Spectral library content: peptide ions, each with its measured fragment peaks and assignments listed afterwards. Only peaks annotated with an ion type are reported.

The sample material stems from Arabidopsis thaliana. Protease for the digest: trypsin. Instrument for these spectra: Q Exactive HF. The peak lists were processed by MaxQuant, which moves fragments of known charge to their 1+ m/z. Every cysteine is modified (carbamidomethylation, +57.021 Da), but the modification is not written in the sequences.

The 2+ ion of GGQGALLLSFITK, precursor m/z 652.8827
101.0713[57] immonium Q
115.0504[32] b2
120.0810[34] immonium F
129.1022[18] y1-H2O
147.1126[22] y1
186.0874[22] int GQ
215.1145[13] a3
242.1497[14] int GAL
243.1086[40] b3
248.1604[45] y2
300.1299[22] b4
354.1403[45] b5-NH3
361.2439[21] y3
371.1663[23] b5
467.2245[18] b6-NH3
484.2502[15] b6
508.3135[26] y4
595.3452[69] y5
708.4296[87] y6
821.5140[100] y7
934.5974[99] y8
1005.6333[22] y9
1062.6578[85] y10
1172.7028[33] y11-H2O
Confidence: confident

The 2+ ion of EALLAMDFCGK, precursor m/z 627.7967
102.0554[6] a1
120.0809[7] immonium F
129.1022[8] y1-H2O
130.0865[5] y1-NH3
147.1126[11] y1
157.1335[7] int AL-CO
173.0922[22] a2
183.0765[13] b2-H2O
185.1292[9] int AL
199.1805[16] int LL-CO
201.0870[75] b2
204.1343[7] y2
227.1760[9] int LL
296.1603[15] b3-H2O
314.1707[48] b3
318.1132[6] int AMD
364.1646[25] y3
409.2440[10] b4-H2O
511.2312[24] y4
757.3000[51] y6
828.3371[100] y7
941.4201[49] y8
1054.5020[11] y9
Confidence: confident

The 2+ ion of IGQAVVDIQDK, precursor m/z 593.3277
84.0451[11] immonium Q-NH3
86.0969[100] immonium L/I
101.0714[34] immonium Q
129.1018[15] y1-H2O
147.1126[14] y1
171.1126[16] b2
262.1388[10] y2
299.1708[34] b3
370.2107[13] b4
390.1983[10] y3
503.2840[17] y4
717.3763[54] y6
816.4493[40] y7
887.4843[41] y8
997.5291[29] y9-H2O
1072.5610[25] y10
Confidence: confident

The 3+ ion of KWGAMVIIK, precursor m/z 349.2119
84.0813[70] immonium K-NH3
86.0969[100] immonium L/I
104.0531[71] immonium M
129.1023[30] y1-H2O
130.0863[23] y1-NH3
147.1126[76] y1
185.1648[13] int VI-CO
187.1434[10] y3++
199.1806[48] int II-CO
203.1213[6] int MV-CO
213.1597[19] int VI
227.1754[14] int II
231.1166[3] int MV
236.6784[6] y4++
242.1862[7] y2-H2O
260.1965[69] y2
315.1440[13] int WGA
315.1822[4] b2
372.2024[6] b3
373.2804[52] y3
415.2463[13] a4
443.2401[58] b4
446.1859[5] int WGAM
472.3488[42] y4
546.2866[12] a5
574.2789[45] b5
673.3465[8] b6
Confidence: confident

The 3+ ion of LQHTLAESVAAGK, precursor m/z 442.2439
102.0554[21] immonium E
110.0715[16] immonium H
129.1023[27] y1-H2O
130.0862[9] y1-NH3
147.1126[18] y1
186.1236[13] y2-H2O
187.1075[13] y2-NH3
204.1343[47] y2
215.1399[11] int TL
239.1143[7] int HT
258.1452[10] y3-NH3
275.1711[45] y3
346.2079[100] y4
379.2075[11] b3
445.2776[28] y5
462.2430[12] b4-H2O
480.2550[19] b4
532.3082[50] y6
565.3453[48] a5
575.3286[18] b5-H2O
593.3406[15] b5
636.3798[15] a6
643.3407[10] y7-H2O
661.3486[22] y7
664.3773[25] b6
732.3842[14] y8
862.4374[12] b8-H2O
880.4445[8] b8
Confidence: confident

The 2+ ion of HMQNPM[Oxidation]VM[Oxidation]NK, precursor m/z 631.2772
110.0716[40] immonium H
129.1022[15] y1-H2O
147.1124[7] y1
241.1119[9] a2
261.1556[16] y2
269.1065[42] b2
378.1514[4] b6++
379.1528[12] b3-H2O
397.1646[4] b3
408.1898[9] y3
483.2123[4] a4
511.2073[16] b4
622.2701[5] p-H2O++
622.7628[6] p-NH3++
687.3486[12] y6-CH4SO
751.3483[10] y6
755.2978[6] b6
801.3928[5] y7-CH4SO
854.3623[5] b7
865.3898[5] y7
929.4507[9] y8-CH4SO
937.3998[5] b8-CH4SO
993.4457[8] y8
1060.4948[12] y9-CH4SO
1124.4927[5] y9
1261.5472[100] p
Confidence: confident